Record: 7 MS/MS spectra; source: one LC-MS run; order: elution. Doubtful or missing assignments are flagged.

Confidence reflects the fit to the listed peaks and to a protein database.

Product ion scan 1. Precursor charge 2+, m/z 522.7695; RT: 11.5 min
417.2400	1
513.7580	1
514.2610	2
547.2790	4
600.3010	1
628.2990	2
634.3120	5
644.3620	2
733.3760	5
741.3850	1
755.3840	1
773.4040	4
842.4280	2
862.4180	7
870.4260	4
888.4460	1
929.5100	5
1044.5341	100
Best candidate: DRENILER, probability 0.90
Molecular formula: C42H73N15O16 | Calculated mass: 1043.5360 Da | Intensity explained: 85% | Cleavages seen: 6 of 7 | Precursor neutral mass: 1043.524 Da
Peak annotations:
417.2400	1	y3
513.7580	1	precursor-H2O^2
514.2610	2	precursor-NH3^2
547.2790	4	unassigned
600.3010	1	a5
628.2990	2	b5
634.3120	5	unassigned
644.3620	2	y5
733.3760	5	unassigned
741.3850	1	b6
755.3840	1	y6-H2O
773.4040	4	y6
842.4280	2	a7
862.4180	7	unassigned
870.4260	4	b7
888.4460	1	unassigned
929.5100	5	y7
1044.5341	100	precursor

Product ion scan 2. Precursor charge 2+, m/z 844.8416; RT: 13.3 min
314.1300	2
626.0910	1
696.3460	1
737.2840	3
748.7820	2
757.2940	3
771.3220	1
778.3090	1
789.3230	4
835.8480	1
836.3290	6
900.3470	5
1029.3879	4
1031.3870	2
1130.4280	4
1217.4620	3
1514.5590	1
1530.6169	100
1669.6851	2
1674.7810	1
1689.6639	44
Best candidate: no reliable match
Precursor neutral mass: 1687.669 Da

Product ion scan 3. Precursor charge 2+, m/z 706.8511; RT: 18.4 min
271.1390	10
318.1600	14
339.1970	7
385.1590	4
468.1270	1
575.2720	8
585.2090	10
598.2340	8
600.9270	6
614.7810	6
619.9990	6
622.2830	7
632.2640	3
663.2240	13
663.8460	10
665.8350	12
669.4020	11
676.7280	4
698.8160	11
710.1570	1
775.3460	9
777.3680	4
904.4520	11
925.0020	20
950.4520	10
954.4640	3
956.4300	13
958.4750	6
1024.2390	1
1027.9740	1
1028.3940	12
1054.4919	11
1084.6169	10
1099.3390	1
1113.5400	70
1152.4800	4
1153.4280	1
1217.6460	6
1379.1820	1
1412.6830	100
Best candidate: IGEPQIAEDTPSR, probability 0.40
Precursor neutral mass: 1411.688 Da
Peak annotations:
271.1390	10	unassigned
318.1600	14	unassigned
339.1970	7	unassigned
385.1590	4	unassigned
468.1270	1	unassigned
575.2720	8	y5
585.2090	10	unassigned
598.2340	8	unassigned
600.9270	6	unassigned
614.7810	6	unassigned
619.9990	6	unassigned
622.2830	7	unassigned
632.2640	3	unassigned
663.2240	13	unassigned
663.8460	10	unassigned
665.8350	12	unassigned
669.4020	11	unassigned
676.7280	4	unassigned
698.8160	11	unassigned
710.1570	1	unassigned
775.3460	9	y7
777.3680	4	unassigned
904.4520	11	unassigned
925.0020	20	unassigned
950.4520	10	unassigned
954.4640	3	unassigned
956.4300	13	unassigned
958.4750	6	unassigned
1024.2390	1	unassigned
1027.9740	1	unassigned
1028.3940	12	unassigned
1054.4919	11	b10
1084.6169	10	unassigned
1099.3390	1	unassigned
1113.5400	70	y10
1152.4800	4	unassigned
1153.4280	1	unassigned
1217.6460	6	unassigned
1379.1820	1	unassigned
1412.6830	100	unassigned

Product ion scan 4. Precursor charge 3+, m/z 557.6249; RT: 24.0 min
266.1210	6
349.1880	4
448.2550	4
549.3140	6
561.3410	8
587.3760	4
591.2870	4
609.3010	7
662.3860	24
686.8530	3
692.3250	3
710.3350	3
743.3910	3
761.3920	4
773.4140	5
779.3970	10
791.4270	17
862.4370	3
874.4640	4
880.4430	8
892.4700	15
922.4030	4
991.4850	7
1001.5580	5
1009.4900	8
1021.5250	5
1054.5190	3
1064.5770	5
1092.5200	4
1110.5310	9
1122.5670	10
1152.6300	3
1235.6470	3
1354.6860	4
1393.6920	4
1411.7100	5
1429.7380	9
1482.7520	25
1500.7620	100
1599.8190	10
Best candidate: AVAGHLTETETLVAMK, probability 0.99
Molecular formula: C72H123N19O24S | Calculated mass: 1669.8709 Da | Intensity explained: 87% | Cleavages seen: 13 of 15 | Precursor neutral mass: 1669.853 Da
Peak annotations:
266.1210	6	internal AGH
349.1880	4	y3
448.2550	4	y4
549.3140	6	b6
561.3410	8	y5
587.3760	4	unassigned
591.2870	4	unassigned
609.3010	7	unassigned
662.3860	24	y6
686.8530	3	y12^2
692.3250	3	unassigned
710.3350	3	unassigned
743.3910	3	unassigned
761.3920	4	b8-H2O
773.4140	5	y7-H2O
779.3970	10	b8
791.4270	17	y7
862.4370	3	b9-H2O
874.4640	4	y8-H2O
880.4430	8	b9
892.4700	15	y8
922.4030	4	unassigned
991.4850	7	b10-H2O
1001.5580	5	unassigned
1009.4900	8	b10
1021.5250	5	y9
1054.5190	3	unassigned
1064.5770	5	unassigned
1092.5200	4	b11-H2O
1110.5310	9	b11
1122.5670	10	y10
1152.6300	3	unassigned
1235.6470	3	y11
1354.6860	4	y12-H2O
1393.6920	4	unassigned
1411.7100	5	y13-H2O
1429.7380	9	y13
1482.7520	25	y14-H2O
1500.7620	100	y14
1599.8190	10	y15

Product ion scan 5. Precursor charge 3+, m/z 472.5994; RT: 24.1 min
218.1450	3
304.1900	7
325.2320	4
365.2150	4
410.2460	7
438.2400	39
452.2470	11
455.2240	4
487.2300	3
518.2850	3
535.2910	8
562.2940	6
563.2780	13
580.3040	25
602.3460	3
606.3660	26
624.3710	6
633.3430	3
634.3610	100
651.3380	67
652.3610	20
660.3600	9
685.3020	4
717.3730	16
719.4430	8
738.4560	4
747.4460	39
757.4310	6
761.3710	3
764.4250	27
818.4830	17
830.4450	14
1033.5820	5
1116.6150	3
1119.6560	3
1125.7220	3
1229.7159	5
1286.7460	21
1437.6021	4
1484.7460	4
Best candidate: EGLRPVLAQSFAK, probability 0.99
Molecular formula: C64H106N18O18 | Calculated mass: 1414.7932 Da | Intensity explained: 74% | Cleavages seen: 8 of 12 | Precursor neutral mass: 1414.776 Da
Peak annotations:
218.1450	3	y2
304.1900	7	unassigned
325.2320	4	unassigned
365.2150	4	y3
410.2460	7	unassigned
438.2400	39	b4-H2O
452.2470	11	y4
455.2240	4	unassigned
487.2300	3	unassigned
518.2850	3	unassigned
535.2910	8	b5-H2O
562.2940	6	y5-H2O
563.2780	13	y5-NH3
580.3040	25	y5
602.3460	3	unassigned
606.3660	26	y11-H2O^2
624.3710	6	unassigned
633.3430	3	unassigned
634.3610	100	b6-H2O
651.3380	67	y6
652.3610	20	unassigned
660.3600	9	unassigned
685.3020	4	unassigned
717.3730	16	unassigned
719.4430	8	unassigned
738.4560	4	unassigned
747.4460	39	b7-H2O
757.4310	6	unassigned
761.3710	3	unassigned
764.4250	27	y7
818.4830	17	b8-H2O
830.4450	14	unassigned
1033.5820	5	unassigned
1116.6150	3	unassigned
1119.6560	3	unassigned
1125.7220	3	unassigned
1229.7159	5	y11
1286.7460	21	y12
1437.6021	4	unassigned
1484.7460	4	unassigned

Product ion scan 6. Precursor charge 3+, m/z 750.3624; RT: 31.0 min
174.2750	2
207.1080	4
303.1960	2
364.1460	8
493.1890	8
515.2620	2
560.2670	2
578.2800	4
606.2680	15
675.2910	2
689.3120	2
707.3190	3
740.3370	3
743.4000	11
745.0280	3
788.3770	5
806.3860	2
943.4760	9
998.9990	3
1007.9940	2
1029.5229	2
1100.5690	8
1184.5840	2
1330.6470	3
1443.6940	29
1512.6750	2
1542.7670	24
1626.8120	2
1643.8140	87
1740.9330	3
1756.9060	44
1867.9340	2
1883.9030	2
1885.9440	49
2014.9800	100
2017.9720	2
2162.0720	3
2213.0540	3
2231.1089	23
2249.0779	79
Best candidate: SFEELTVDEVASAQPDIDKR, probability 0.99
Molecular formula: C96H153N25O37 | Calculated mass: 2248.0859 Da | Intensity explained: 91% | Cleavages seen: 10 of 19 | Precursor neutral mass: 2248.065 Da
Peak annotations:
174.2750	2	unassigned
207.1080	4	a2
303.1960	2	unassigned
364.1460	8	b3
493.1890	8	b4
515.2620	2	y9^2
560.2670	2	unassigned
578.2800	4	a5
606.2680	15	b5
675.2910	2	unassigned
689.3120	2	b6-H2O
707.3190	3	b6
740.3370	3	unassigned
743.4000	11	y6
745.0280	3	unassigned
788.3770	5	b7-H2O
806.3860	2	b7
943.4760	9	y17^2
998.9990	3	y18-H2O^2
1007.9940	2	y18^2
1029.5229	2	y9
1100.5690	8	y10
1184.5840	2	unassigned
1330.6470	3	unassigned
1443.6940	29	y13
1512.6750	2	unassigned
1542.7670	24	y14
1626.8120	2	y15-NH3
1643.8140	87	y15
1740.9330	3	unassigned
1756.9060	44	y16
1867.9340	2	y17-H2O
1883.9030	2	unassigned
1885.9440	49	y17
2014.9800	100	y18
2017.9720	2	unassigned
2162.0720	3	y19
2213.0540	3	unassigned
2231.1089	23	unassigned
2249.0779	79	precursor

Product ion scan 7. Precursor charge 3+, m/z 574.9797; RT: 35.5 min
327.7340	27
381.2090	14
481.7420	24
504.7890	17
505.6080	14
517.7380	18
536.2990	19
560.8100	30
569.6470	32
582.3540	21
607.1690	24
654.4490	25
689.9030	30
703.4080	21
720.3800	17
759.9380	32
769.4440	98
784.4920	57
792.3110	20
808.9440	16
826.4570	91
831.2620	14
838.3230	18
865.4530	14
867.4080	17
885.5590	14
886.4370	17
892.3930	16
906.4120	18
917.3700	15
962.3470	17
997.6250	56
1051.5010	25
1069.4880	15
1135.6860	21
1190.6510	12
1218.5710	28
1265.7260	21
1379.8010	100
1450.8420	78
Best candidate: ADSAIMHLTEPIIALK, probability 0.90
Molecular formula: C77H131N19O23S | Calculated mass: 1721.9386 Da | Intensity explained: 28% | Cleavages seen: 5 of 15 | Precursor neutral mass: 1721.917 Da
Peak annotations:
327.7340	27	y6^2
381.2090	14	unassigned
481.7420	24	unassigned
504.7890	17	unassigned
505.6080	14	unassigned
517.7380	18	unassigned
536.2990	19	unassigned
560.8100	30	unassigned
569.6470	32	unassigned
582.3540	21	unassigned
607.1690	24	unassigned
654.4490	25	y6
689.9030	30	y12^2
703.4080	21	unassigned
720.3800	17	unassigned
759.9380	32	y14-H2O^2
769.4440	98	unassigned
784.4920	57	unassigned
792.3110	20	unassigned
808.9440	16	unassigned
826.4570	91	y15^2
831.2620	14	unassigned
838.3230	18	unassigned
865.4530	14	unassigned
867.4080	17	unassigned
885.5590	14	unassigned
886.4370	17	unassigned
892.3930	16	unassigned
906.4120	18	unassigned
917.3700	15	unassigned
962.3470	17	unassigned
997.6250	56	y9
1051.5010	25	b10-H2O
1069.4880	15	b10
1135.6860	21	unassigned
1190.6510	12	unassigned
1218.5710	28	unassigned
1265.7260	21	y11
1379.8010	100	unassigned
1450.8420	78	unassigned

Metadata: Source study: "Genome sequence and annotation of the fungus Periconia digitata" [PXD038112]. This one is from Periconia digitata. Conditions of this sample: strain: Y3 (CNCM I-4278); material: mycelium. The digest was prepared with trypsin. The experiment used timsTOF Pro as its mass spectrometer.